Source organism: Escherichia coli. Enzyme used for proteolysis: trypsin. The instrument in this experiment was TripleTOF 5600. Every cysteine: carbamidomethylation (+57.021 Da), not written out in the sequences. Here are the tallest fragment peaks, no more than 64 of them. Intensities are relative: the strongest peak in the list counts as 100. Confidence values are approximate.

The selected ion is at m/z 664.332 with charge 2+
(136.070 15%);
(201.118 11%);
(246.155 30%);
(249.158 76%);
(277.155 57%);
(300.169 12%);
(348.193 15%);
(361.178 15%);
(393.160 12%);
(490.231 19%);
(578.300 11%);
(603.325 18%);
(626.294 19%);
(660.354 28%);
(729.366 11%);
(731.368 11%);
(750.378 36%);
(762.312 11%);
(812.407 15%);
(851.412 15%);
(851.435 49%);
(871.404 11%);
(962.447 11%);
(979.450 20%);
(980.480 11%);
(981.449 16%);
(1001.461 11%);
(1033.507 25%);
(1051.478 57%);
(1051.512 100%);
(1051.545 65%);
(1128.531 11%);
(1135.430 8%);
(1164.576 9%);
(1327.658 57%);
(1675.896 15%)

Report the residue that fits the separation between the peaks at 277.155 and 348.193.
Spacing 71.038 -> alanine (A), residue mass 71.037.

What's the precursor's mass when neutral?
1326.649 Da, i.e. (m/z − 1.00728) × 2.

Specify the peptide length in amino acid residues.
Residue count: 11.

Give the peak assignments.
y(2) (246.155), y(3) (361.178), y(4) (490.231), y(6) (750.378), y(7) (851.435), y(8) (980.480), y(9) (1051.512), y(10) (1164.576), b(2) (277.155), b(3) (348.193), y(8)-H2O (962.447), y(9)-H2O (1033.507), a(2) (249.158), precursor (1327.658)

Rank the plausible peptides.
YIAETFLEDAR
Estimated confidence: 0.99
Also possible: none in contention